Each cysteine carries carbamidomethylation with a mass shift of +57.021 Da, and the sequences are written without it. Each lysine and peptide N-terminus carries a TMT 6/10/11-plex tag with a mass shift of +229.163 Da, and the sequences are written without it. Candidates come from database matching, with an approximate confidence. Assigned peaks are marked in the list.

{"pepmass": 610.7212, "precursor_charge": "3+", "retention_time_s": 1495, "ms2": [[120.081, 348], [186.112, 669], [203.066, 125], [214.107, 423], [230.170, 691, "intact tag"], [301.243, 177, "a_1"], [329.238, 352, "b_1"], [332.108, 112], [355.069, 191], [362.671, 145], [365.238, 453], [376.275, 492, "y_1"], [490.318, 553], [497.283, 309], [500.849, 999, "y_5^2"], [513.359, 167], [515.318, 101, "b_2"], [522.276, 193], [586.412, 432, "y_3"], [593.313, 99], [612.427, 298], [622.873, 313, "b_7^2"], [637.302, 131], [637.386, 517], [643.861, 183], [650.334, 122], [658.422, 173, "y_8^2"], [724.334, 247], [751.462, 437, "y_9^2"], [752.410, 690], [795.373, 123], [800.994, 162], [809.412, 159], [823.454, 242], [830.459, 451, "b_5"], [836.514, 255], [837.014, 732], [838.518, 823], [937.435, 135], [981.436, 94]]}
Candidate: VWSLDGKPLK
How sure: 99%
Mods: only the fixed ones
Molecular formula: C78[13C]12H147N16[15N]3O20
Calculated monoisotopic mass: 1829.1383 Da
Error: +1.9 ppm
Explained intensity: 35%
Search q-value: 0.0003
Species: Chaetomium thermophilum
Observed mass: 1829.142 Da

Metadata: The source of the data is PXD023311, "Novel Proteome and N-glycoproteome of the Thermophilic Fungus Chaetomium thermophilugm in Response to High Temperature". Organism of origin: Thermochaetoides thermophila. The study asks how the thermophilic fungus Chaetomium thermophilum adapts to high temperature. Mycelia grown for 3 days at the minimum, optimum and maximum growth temperatures (30, 50 and 55 °C) were compared by TMT-labelled quantitative proteomics and HILIC-enriched N-glycoproteomics. Recorded for this sample: strain: CGMCC 3.17990; material: mycelium; medium: CCM medium; time: 3 days growth; temperature: 30, 50 and 55 °C mixed in one TMT set; fraction: 6. Proteins were proteolysed with trypsin. MS instrument: Q Exactive Plus | fragmentation: HCD.